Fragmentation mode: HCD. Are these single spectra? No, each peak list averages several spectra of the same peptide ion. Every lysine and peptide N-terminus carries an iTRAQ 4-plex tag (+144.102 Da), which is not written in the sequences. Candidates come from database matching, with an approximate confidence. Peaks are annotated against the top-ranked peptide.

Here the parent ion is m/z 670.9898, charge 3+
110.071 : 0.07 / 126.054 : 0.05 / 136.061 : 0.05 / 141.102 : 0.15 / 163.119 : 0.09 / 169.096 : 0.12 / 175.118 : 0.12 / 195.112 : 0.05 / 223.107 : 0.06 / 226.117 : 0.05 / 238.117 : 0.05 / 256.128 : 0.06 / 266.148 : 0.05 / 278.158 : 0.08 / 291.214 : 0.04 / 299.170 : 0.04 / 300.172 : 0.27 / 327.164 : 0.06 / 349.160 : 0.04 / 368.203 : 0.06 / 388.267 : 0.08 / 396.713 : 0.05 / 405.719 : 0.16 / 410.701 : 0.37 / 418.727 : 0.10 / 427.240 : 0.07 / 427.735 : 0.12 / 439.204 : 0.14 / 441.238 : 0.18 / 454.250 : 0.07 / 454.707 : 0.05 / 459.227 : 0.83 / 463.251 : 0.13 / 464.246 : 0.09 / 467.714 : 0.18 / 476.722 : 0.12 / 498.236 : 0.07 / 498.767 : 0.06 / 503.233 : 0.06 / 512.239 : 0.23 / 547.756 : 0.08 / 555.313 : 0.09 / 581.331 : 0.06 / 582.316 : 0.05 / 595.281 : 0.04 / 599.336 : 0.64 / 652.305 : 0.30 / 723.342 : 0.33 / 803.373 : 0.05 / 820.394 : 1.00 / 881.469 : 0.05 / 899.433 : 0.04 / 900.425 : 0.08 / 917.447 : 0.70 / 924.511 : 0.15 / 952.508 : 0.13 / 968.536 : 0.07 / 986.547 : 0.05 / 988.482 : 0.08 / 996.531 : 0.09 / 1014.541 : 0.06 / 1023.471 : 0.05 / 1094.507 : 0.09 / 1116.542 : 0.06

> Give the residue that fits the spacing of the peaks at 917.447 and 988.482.
The spacing of 71.035 matches alanine (A), whose residue mass is 71.037.

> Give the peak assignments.
175.118,y1
464.246,y4
595.281,y5
652.305,y6
723.342,y7
820.394,y8
410.701,y8 2+
917.447,y9
459.227,y9 2+
988.482,y10
1116.542,y12
349.160,b4 2+
476.722,b7 2+
1023.471,b8
512.239,b8 2+
1094.507,b9
547.756,b9 2+
803.373,y8-NH3
899.433,y9-H2O
900.425,y9-NH3
599.336,b4-H3PO4
300.172,b4-H3PO4 2+
439.204,b6-H2O 2+
427.735,b7-H3PO4 2+
467.714,b7-H2O 2+
463.251,b8-H3PO4 2+
503.233,b8-H2O 2+
996.531,b9-H3PO4
498.767,b9-H3PO4 2+
141.102,AP-CO internal
169.096,AP internal
195.112,PP internal
226.117,PAG internal
238.117,PTG-H2O internal
256.128,PTG internal
266.148,APP internal
327.164,PTGA internal

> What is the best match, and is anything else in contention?
RNTT(+79.97)PTGAAPPAGMTSTR
How sure: probable
Could also be: RNT(+79.97)TPTGAAPPAGMTSTR [unlikely]
Same sequence; the site is what is uncertain.

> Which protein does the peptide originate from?
Microtubule-associated protein 4 (Map4, P27546), residues 844 to 861.

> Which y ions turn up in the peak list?
y1, y4, y5, y6, y7, y8, y9, y10 and y12.

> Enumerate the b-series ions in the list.
b4, b7, b8 and b9.